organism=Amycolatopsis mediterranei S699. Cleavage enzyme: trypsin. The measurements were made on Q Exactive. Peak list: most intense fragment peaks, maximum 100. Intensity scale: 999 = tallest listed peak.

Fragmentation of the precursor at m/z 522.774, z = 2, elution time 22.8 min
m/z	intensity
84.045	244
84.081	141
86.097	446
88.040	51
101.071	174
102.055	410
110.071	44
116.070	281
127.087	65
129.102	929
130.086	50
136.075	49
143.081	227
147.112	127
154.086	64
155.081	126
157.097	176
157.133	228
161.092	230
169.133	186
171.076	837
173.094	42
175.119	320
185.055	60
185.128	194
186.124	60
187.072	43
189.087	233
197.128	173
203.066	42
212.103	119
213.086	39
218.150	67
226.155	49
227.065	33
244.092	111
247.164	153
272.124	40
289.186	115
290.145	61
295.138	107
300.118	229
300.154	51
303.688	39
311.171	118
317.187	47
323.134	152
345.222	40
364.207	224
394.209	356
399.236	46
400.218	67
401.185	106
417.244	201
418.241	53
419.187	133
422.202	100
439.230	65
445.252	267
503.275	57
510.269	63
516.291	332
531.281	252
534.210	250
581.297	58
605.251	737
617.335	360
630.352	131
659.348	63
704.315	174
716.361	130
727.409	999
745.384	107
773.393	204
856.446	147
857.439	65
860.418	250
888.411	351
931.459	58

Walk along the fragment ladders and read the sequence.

Precursor neutral mass is 1043.533 Da (m/z 522.774, charge state 2+).

From a start of water plus a proton (19.018), the y ions read from the C-terminal end:
y1 175.119: +156.101 = R
y3 317.187: +142.068 = maybe A + A
y? 445.252: +128.065 = possibly Q, or A + G (order not shown)
y? 516.291: +71.039 = A
y? 617.335: +101.044 = T
y? 745.384: +128.049 = Q
y? 860.418: +115.034 = D
y? 931.459: +71.041 = A
Remainder from the last y ion to MH+: 113.08 = L/I

Reading from the N-terminal end, the b series starts at a proton (1.007):
b2 185.128: +184.121 = possibly A + L/I (order not shown)
b3 300.154: +115.026 = D

Combined: LADQTA[128.065][142.068]R. These steps give only the mass of each gap. L stands for leucine or isoleucine, which have the same mass.

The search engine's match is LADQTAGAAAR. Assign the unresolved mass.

Gap 128.065 -> GA (128.059)
Gap 142.068 -> AA (142.074)
The peptide's calculated mass is 1043.536 Da.

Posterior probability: 0.99
Peaks accounted for: 175.12 y1; 317.19 y3; 445.25 y5; 516.29 y6; 617.34 y7; 745.38 y8; 860.42 y9; 931.46 y10; 185.13 b2; 300.15 b3; 422.20 y9-NH3^2; 157.13 a2; 84.05 imm Q-NH3; 86.10 imm L/I; 88.04 imm D; 101.07 imm Q
Probably co-isolated: EGGPVADEDR/2 at m/z 522.73, with 187.07 b2; 244.09 b3; 290.15 y2; 419.19 y3; 534.21 y4; 605.25 y5; 704.32 y6